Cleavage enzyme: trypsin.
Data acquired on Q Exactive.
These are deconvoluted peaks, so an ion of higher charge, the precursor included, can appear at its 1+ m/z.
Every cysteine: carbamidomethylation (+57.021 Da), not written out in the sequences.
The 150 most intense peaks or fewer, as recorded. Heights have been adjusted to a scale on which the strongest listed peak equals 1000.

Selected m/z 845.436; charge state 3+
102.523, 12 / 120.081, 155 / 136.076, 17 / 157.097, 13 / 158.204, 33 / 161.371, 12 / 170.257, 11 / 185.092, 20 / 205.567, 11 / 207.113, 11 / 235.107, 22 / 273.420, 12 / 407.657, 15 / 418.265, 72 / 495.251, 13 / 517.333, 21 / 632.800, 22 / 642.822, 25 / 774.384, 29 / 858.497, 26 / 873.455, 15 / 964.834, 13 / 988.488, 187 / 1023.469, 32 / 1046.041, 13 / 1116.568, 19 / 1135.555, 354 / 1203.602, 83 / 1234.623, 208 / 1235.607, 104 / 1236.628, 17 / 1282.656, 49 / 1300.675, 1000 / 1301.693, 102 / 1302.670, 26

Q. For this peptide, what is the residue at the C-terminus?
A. That is lysine (K).

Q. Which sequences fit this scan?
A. AYLFAHAVDFVPSEENNLVGTLK - 99%

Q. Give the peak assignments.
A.
* 120.081 = F immonium
* 136.076 = Y immonium
* 157.097 = internal-VG
* 185.092 = internal-PS
* 207.113 = a2
* 235.107 = b2
* 418.265 = y4
* 495.251 = b4
* 517.333 = y5
* 774.384 = b7
* 858.497 = y8
* 873.455 = b8
* 988.488 = b9
* 1116.568 = y10
* 1135.555 = b10
* 1203.602 = y11
* 1234.623 = b11
* 1282.656 = y12-H2O
* 1300.675 = y12

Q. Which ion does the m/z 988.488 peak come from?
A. The m/z 988.488 peak is b9, meaning the first 9 residues (AYLFAHAVD), charge 1+.

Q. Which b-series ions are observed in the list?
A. b2, b4, b7, b8, b9, b10 and b11.